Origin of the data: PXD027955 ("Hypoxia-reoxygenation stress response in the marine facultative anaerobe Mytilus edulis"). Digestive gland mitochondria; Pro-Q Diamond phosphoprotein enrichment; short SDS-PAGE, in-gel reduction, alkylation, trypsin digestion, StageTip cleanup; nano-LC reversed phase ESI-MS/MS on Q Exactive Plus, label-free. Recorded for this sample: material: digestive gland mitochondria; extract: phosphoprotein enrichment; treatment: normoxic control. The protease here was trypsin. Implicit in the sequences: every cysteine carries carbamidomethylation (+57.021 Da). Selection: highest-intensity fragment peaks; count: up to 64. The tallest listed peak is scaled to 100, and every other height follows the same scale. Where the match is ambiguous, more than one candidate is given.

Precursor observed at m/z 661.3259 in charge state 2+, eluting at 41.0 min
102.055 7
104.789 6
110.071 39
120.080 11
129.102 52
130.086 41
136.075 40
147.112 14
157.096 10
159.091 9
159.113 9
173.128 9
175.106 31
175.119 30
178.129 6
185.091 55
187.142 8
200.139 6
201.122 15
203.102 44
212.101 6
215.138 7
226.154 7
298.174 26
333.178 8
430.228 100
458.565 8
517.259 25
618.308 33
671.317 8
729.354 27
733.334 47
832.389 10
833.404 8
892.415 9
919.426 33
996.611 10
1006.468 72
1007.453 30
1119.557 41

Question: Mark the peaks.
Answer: y1+ 147.11 | y3+ 333.18 | y4+ 430.23 | y5+ 517.26 | y6+ 618.31 | y7+ 733.33 | y8+ 832.39 | y9+ 919.43 | y10+ 1006.47 | y11+ 1119.56 | b2+ 203.10 | b9+ 892.42 | y1-H2O+ 129.10 | y1-NH3+ 130.09 | b2-H2O+ 185.09 | b3-H2O+ 298.17 | a2+ 175.11 | int(LS-CO) 173.13 | int(TL-CO) 187.14 | int(LS) 201.12 | int(TL) 215.14 | Imm-E 102.06

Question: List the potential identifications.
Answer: TTLSSVDTSPGEK
Confidence: almost certain

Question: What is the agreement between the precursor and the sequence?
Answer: theoretical_mz=661.3277; error=-2.8 ppm.